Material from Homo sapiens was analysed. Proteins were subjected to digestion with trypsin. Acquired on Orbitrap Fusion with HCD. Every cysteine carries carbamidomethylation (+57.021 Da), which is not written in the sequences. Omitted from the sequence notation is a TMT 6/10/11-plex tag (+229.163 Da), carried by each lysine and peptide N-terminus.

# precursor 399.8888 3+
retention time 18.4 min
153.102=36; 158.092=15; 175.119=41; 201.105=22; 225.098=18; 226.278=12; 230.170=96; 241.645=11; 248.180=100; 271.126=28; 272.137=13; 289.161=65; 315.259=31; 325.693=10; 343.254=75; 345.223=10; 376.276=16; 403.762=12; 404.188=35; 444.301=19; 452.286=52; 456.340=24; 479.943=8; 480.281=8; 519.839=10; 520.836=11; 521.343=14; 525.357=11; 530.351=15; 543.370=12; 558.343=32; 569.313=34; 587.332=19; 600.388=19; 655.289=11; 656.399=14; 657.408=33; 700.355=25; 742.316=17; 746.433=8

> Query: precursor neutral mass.
The value is 1196.645 Da, the product of (m/z − 1.00728) and 3.

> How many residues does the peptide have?
The peptide has 9 residues.

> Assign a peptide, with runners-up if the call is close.
LISGGHDNR (99%)

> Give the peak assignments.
{"y1": 175.119, "y2": 289.161, "y3": 404.188, "y4++": 271.126, "y6": 655.289, "y7": 742.316, "b1": 343.254, "b2": 456.340, "b3": 543.370, "b4": 600.388, "b5": 657.408, "y1-NH3": 158.092, "y2-NH3": 272.137, "b3-H2O": 525.357, "a1": 315.259, "intact tag": 230.170}

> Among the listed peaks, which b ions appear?
b1, b2, b3, b4 and b5.

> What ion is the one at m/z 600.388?
m/z 600.388, ion b4, the first 4 residues (LISG), charge 1+.

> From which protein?
WD repeat-containing protein 43 (WDR43, Q15061), residues 120 to 128.